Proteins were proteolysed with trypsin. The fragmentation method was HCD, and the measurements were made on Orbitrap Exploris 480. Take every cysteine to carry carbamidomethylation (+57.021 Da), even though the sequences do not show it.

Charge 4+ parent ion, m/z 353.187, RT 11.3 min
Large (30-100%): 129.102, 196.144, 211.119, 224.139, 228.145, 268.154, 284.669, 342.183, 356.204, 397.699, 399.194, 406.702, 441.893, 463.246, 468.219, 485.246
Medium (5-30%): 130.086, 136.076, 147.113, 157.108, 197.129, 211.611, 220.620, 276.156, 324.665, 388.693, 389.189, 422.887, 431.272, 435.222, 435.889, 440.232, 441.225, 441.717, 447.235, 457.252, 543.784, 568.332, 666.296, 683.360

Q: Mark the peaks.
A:
129.102,y1-H2O
130.086,y1-NH3
147.113,y1
211.119,b2-NH3
228.145,b2
276.156,y4-NH3^2
284.669,y4^2
342.183,y5^2
356.204,b3
397.699,y6-H2O^2
406.702,y6^2
431.272,y3
457.252,a4
463.246,y7^2
468.219,b4-NH3
485.246,b4
568.332,y4
683.360,y5

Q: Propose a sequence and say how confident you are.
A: {"ARQELEDHRQK": "almost certain"}

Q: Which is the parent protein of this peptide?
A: E3 ubiquitin protein ligase (LOC113491748, A0A7E5V8V6), residues 591 to 601.

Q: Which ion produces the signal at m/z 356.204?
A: Identity of m/z 356.204: b3 - the first 3 residues (ARQ), charge 1+.